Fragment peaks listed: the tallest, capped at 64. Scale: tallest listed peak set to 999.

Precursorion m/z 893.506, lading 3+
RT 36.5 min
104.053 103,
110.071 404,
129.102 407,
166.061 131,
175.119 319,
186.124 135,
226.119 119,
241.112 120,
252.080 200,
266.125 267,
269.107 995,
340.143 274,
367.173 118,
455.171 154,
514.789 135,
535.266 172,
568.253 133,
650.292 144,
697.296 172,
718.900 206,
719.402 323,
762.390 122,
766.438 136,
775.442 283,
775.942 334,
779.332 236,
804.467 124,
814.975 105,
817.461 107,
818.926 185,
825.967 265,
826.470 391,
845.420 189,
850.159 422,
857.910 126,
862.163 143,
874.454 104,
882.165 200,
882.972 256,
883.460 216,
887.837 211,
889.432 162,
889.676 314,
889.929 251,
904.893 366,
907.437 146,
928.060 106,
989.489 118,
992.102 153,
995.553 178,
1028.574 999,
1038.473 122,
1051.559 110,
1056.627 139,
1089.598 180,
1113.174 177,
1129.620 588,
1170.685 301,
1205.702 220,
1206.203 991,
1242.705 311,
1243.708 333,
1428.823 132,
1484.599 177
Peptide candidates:
* MHADLEKLLSLGKITPSLAEKLDR, fairly high
PTMs: none
Chemical formula: C118H204N32O36S
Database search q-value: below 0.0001
Precursor neutral mass: 2677.496 Da
Residues the ladder does not order: M1-H2, K7-L9, S10-K13, P16-D23
Assigned peaks:
imm. M: 104.053
imm. H: 110.071
y(1)+: 175.119
int(GK): 186.124
a(2)+: 241.112
b(2)+: 269.107
b(3)+: 340.143
b(4)+: 455.171
y(9)++: 514.789
b(5)+: 568.253
b(6)+: 697.296
b(13)++: 718.900
b(13)++ isotope: 719.402
b(14)-H2O++: 766.438
b(14)++: 775.442
b(14)++ isotope: 775.942
b(15)++: 825.967
b(15)++ isotope: 826.470
y(9)+: 1028.574
b(9)+: 1051.559
y(10)+: 1129.620
y(22)++: 1205.702
y(11)+: 1242.705
y(11)+ isotope: 1243.708

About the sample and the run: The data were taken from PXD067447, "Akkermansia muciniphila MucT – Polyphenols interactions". Species of origin: Akkermansia muciniphila ATCC BAA-835. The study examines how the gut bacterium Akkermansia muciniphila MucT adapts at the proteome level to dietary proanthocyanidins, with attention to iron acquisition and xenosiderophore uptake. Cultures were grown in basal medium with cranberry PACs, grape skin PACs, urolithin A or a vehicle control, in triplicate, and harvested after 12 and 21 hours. enzyme=trypsin. Acquisition details: instrument Orbitrap Exploris 480, fragmentation HCD.